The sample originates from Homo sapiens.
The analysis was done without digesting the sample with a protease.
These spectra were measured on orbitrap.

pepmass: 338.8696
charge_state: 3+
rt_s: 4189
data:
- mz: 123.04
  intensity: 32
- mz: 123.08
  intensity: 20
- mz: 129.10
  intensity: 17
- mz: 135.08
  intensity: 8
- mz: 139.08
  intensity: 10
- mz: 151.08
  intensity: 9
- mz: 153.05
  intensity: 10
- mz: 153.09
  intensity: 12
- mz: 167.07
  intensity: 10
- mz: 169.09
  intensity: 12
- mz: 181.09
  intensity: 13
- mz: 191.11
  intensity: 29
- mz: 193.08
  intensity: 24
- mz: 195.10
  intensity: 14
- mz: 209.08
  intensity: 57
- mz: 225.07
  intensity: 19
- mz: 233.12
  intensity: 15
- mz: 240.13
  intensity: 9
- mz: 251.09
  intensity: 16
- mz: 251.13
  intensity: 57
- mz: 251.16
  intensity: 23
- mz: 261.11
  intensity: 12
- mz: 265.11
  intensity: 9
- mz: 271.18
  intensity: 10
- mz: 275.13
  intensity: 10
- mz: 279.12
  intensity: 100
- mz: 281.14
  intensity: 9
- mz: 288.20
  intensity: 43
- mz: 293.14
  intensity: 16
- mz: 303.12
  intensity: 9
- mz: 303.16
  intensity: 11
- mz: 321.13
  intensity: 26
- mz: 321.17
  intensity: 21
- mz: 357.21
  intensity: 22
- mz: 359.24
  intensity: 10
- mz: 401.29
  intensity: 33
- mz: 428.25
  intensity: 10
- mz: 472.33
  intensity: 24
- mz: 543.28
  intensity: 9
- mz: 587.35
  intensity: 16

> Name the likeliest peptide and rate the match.
KEVADAIRL, probability 0.99

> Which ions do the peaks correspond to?
y2 = 288.20, y3 = 401.29, y4 = 472.33, b3 = 357.21, y5 = 587.35, y2-NH3 = 271.18, b4 = 428.25, b2-H2O = 240.13, b5 = 543.28

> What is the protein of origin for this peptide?
45 kDa calcium-binding protein (SDF4, Q9BRK5), residues 175 to 183.

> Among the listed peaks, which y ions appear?
y2, y3, y4 and y5.

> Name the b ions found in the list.
b3, b4 and b5.